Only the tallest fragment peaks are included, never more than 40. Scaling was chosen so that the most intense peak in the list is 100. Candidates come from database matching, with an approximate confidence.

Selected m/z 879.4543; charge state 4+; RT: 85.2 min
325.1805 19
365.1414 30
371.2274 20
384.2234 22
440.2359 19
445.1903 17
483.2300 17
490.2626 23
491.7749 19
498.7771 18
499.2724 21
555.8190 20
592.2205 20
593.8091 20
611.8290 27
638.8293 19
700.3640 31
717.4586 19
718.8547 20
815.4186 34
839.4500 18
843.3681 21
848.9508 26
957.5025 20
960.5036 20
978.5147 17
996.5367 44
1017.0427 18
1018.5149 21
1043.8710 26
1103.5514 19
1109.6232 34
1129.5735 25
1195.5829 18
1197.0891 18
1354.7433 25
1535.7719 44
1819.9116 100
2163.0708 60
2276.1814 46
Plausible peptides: {"ELKPVQDSVLMIENVGNLVC[Carbamidomethyl]PAMFDLGELKR": "tentative"}
Peak labels:
325.1805 19 ?
365.1414 30 ?
371.2274 20 b(3)
384.2234 22 int VGNL
440.2359 19 b(8)-H2O^2
445.1903 17 ?
483.2300 17 ?
490.2626 23 b(9)-NH3^2
491.7749 19 ?
498.7771 18 b(9)^2
499.2724 21 ?
555.8190 20 ?
592.2205 20 ?
593.8091 20 ?
611.8290 27 b(11)-H2O^2
638.8293 19 y(11)^2
700.3640 31 ?
717.4586 19 ?
718.8547 20 y(12)^2
815.4186 34 ?
839.4500 18 b(15)-H2O^2
843.3681 21 ?
848.9508 26 ?
957.5025 20 ?
960.5036 20 y(8)-NH3
978.5147 17 b(9)-H2O
996.5367 44 b(9)
1017.0427 18 ?
1018.5149 21 ?
1043.8710 26 ?
1103.5514 19 ?
1109.6232 34 b(10)
1129.5735 25 y(20)-NH3^2
1195.5829 18 ?
1197.0891 18 ?
1354.7433 25 ?
1535.7719 44 y(13)
1819.9116 100 y(16)
2163.0708 60 ?
2276.1814 46 ?

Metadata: Source species: Flavobacterium johnsoniae. Recorded for this sample: medium: CYE medium. Digestion of the proteins employed trypsin. Recorded on timsTOF Pro.